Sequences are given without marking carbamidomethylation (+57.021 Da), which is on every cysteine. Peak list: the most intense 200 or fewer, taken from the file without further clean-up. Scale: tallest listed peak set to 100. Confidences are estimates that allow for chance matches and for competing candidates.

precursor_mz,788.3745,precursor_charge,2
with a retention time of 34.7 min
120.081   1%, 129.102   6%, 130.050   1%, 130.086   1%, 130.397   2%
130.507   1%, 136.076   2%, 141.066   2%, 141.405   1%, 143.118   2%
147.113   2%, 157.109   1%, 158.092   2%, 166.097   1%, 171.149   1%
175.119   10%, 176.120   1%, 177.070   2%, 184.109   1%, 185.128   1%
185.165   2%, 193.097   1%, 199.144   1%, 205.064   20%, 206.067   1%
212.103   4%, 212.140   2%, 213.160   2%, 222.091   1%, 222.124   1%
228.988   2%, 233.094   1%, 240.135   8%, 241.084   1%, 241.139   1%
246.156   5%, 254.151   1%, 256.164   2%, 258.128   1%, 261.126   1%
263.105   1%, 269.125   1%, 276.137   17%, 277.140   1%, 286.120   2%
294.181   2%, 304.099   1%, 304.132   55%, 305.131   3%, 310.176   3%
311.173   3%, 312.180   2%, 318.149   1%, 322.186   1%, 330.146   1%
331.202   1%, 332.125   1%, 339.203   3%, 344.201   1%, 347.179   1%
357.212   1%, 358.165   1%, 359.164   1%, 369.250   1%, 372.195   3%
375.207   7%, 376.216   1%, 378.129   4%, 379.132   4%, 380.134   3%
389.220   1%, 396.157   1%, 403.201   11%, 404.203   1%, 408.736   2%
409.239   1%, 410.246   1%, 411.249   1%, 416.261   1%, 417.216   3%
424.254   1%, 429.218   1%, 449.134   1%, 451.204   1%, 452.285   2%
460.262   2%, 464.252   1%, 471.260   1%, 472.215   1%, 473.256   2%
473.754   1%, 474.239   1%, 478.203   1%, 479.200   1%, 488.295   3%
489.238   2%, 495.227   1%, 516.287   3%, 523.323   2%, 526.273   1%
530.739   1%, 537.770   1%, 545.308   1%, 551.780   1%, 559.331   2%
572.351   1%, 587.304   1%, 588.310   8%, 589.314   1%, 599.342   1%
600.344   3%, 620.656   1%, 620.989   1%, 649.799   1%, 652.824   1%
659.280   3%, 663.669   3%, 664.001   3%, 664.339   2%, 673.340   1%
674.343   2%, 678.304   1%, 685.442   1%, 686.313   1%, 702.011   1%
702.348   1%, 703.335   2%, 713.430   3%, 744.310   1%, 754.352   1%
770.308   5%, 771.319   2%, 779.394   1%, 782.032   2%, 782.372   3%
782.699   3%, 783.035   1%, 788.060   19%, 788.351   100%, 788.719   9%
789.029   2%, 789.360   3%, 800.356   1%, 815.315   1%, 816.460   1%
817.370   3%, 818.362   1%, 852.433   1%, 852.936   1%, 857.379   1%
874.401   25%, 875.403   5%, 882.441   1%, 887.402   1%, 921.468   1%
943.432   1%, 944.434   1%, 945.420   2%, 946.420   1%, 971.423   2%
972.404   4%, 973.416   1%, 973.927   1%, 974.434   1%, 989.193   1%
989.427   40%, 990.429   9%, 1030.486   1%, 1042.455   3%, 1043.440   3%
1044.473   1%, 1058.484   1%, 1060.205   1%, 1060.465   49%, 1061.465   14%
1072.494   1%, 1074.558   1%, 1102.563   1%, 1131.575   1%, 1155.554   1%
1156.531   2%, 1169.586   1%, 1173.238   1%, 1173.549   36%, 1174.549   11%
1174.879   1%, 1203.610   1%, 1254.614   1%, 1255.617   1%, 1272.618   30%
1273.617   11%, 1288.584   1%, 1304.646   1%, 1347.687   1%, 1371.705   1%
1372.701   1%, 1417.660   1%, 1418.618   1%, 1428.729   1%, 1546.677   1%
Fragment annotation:
y1 +R	175.119
y2 +A	246.156
y4 +NE	489.238
y5 +V	588.310
y6 +D	703.335
y8 +GN	874.401
y9 +N[Deamidated]	989.427
y10 +A	1060.465
y10^2	530.739
y11 +L	1173.549
y12 +V	1272.618
b2 +M[Oxidation]G	205.064
b3 +V	304.132
b4 +V	403.201
b5 +L	516.287
b7 +AN[Deamidated]	702.348
y1-H2O	157.109
y1-NH3	158.092
y4-NH3	472.215
y6-NH3	686.313
y7-NH3	800.356
y8-NH3	857.379
y9-NH3	972.404
y10-H2O	1042.455
y10-NH3	1043.440
y11-NH3	1156.531
y12-H2O	1254.614
b2-CH4SO	141.066
b3-CH4SO	240.135
b3-H2O	286.120
b4-CH4SO	339.203
b5-CH4SO	452.285
b6-CH4SO	523.323
a2	177.070
a3	276.137
a4	375.207
internal-VV-CO	171.149
internal-LA	185.128
internal-VL-CO	185.165
internal-VV	199.144
internal-VL	213.160
internal-GVV	256.164
internal-GVVL	369.250
b2 isotope	206.067
b3-CH4SO isotope	241.139
a3 isotope	277.140
b4 isotope	404.203
y5 isotope	589.314
y8 isotope	875.403
y9 isotope	990.429
y10 isotope	1061.465
y11 isotope	1174.549
y12-H2O isotope	1255.617
y12 isotope	1273.617
Proposed peptide: M[Oxidation]GVVLAN[Deamidated]GNDVNEAR
Estimated confidence: 99%
Mods: oxidation on M1 and deamidation on N7; Formula: C63H106N20O25S; Theoretical neutral mass: 1574.7359 Da; Bond coverage: 11 of 14; Neutral mass: 1574.734 Da; Residues whose order the peaks leave open: M1-G2, G8-N9, N12-E13

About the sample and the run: Sample details: organism: Metallosphaera javensis; material: whole cells; treatment: none (host monoculture). Digestion was done with trypsin. MS/MS on Orbitrap Exploris 480, fragmentation by HCD.